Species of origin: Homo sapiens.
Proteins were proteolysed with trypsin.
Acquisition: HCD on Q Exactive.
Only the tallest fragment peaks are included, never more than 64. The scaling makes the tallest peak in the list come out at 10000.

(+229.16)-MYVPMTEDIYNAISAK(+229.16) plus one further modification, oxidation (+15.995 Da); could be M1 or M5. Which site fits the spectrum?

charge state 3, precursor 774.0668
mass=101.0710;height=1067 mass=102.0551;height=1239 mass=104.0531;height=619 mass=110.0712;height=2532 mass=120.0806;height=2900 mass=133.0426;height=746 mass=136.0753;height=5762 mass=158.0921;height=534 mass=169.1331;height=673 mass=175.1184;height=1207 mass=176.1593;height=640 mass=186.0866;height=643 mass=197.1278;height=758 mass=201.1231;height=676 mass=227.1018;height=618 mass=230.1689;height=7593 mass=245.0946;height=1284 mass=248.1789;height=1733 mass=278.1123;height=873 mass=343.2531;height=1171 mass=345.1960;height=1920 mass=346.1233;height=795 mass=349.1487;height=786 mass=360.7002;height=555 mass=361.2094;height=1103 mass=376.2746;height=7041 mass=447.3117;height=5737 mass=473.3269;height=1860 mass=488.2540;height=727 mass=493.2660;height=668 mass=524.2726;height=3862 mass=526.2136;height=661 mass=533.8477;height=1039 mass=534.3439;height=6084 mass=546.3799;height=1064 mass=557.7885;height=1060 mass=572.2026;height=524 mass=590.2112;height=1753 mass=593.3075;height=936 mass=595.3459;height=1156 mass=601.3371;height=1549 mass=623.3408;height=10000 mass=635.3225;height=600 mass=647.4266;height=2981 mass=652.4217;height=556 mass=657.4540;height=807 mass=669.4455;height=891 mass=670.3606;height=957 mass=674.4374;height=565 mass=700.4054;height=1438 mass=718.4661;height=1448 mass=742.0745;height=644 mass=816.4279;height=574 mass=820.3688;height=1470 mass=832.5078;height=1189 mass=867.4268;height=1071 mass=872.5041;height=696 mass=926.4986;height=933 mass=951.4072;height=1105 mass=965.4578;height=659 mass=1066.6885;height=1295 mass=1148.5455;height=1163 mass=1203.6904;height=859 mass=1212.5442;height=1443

site: M5 | peptide: (+229.16)-MYVPM(+15.99)TEDIYNAISAK(+229.16). What is seen for b1 at 361.2094, b2 at 524.2726 and b3 at 623.3408 fits M5 and does not fit M1.

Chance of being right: 0.90
Fragment matches:
102.0551 imm E
104.0531 imm M
136.0753 imm Y
158.0921 int. NA-28
169.1331 int. VP-28
186.0866 int. NA
197.1278 int. VP
201.1231 int. IS
230.1689 whole tag
245.0946 int. PM(+15.99)
278.1123 int. YN
346.1233 int. TED
349.1487 int. YNA
361.2094 b1
376.2746 y1
447.3117 y2
524.2726 b2
534.3439 y3
590.2112 int. PM(+15.99)TED
595.3459 a3
623.3408 b3
647.4266 y4
718.4661 y5
832.5078 y6
867.4268 b5
1148.5455 b8-64
1212.5442 b8